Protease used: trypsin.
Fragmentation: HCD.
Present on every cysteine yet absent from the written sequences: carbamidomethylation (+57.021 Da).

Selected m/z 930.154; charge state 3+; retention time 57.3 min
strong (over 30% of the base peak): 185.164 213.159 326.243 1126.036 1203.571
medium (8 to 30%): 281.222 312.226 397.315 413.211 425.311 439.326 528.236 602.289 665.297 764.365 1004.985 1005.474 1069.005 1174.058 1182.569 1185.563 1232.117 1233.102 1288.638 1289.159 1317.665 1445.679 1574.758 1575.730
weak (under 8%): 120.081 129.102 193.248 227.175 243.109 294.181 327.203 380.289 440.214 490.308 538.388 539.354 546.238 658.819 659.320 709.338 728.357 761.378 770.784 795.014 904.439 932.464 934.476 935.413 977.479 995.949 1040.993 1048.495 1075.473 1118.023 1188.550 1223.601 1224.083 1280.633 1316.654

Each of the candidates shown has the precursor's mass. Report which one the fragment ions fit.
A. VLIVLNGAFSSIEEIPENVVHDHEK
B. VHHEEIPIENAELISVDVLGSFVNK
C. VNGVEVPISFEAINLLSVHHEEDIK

Answer: A (VLIVLNGAFSSIEEIPENVVHDHEK). Per candidate, the matched b and y ions number 20 for A, 0 for B and 0 for C.

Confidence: 0.99
Marked peaks:
mz,ion
120.081,Imm-F
129.102,y1-H2O
185.164,a2
213.159,b2
227.175,internal LI
243.109,internal NGA
326.243,b3
327.203,internal VLN
397.315,a4
413.211,y3
425.311,b4
439.326,internal LIVL
440.214,internal PENV
528.236,y4
538.388,b5
602.289,y10++
665.297,y5
764.365,y6
977.479,y8
1004.985,y17++
1069.005,y19++
1126.036,y20++
1174.058,y21-NH3++
1182.569,y21++
1185.563,y10-H2O
1203.571,y10
1223.601,y22-NH3++
1232.117,y22++
1288.638,y23++
1316.654,y11
1317.665,y11 13C
1445.679,y12
1574.758,y13